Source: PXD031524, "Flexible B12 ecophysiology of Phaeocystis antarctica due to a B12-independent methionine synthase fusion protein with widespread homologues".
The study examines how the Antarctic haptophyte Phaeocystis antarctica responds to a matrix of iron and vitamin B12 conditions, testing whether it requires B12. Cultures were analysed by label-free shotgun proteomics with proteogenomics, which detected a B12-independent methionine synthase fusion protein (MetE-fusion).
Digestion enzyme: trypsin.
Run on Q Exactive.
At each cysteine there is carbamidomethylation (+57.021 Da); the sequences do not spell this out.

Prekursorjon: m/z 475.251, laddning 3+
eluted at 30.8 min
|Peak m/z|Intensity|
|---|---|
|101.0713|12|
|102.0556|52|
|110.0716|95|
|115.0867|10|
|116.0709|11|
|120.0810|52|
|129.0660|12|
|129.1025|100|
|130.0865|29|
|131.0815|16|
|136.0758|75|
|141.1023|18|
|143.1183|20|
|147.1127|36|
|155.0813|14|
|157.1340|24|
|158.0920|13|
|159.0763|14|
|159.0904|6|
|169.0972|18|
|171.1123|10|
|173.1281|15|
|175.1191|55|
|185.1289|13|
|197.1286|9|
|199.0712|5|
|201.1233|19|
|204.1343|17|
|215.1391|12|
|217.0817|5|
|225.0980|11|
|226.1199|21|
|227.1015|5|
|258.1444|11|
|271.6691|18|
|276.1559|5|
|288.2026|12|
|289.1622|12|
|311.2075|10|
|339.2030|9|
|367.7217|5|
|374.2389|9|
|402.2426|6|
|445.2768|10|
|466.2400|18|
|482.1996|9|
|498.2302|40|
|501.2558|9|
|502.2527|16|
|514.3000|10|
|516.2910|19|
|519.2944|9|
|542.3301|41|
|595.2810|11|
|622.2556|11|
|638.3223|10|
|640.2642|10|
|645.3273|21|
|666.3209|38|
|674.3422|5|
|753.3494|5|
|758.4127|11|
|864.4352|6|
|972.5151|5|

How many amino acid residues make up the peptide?
A total of 12 residues.

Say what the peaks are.
y1 +R 175.1191; y2 +N 289.1622; y3 +L 402.2426; y4 +N 516.2910; y5 +E 645.3273; y6 +I 758.4127; b4 498.2302; b5 +P 595.2810; b6 +A 666.3209; y1-NH3 158.0920; a6 638.3223; E immonium 102.0556

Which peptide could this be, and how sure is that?
RPEDPAIENLNR
Est. probability: 0.99
Likely also present: GTDHAASLEPAGLGK [z=3] - y1 147.1127; b2 159.0763; y2 204.1343; y4 374.2389; y5 445.2768; b5 482.1996; y6 542.3301; b7 640.2642; b8 753.3494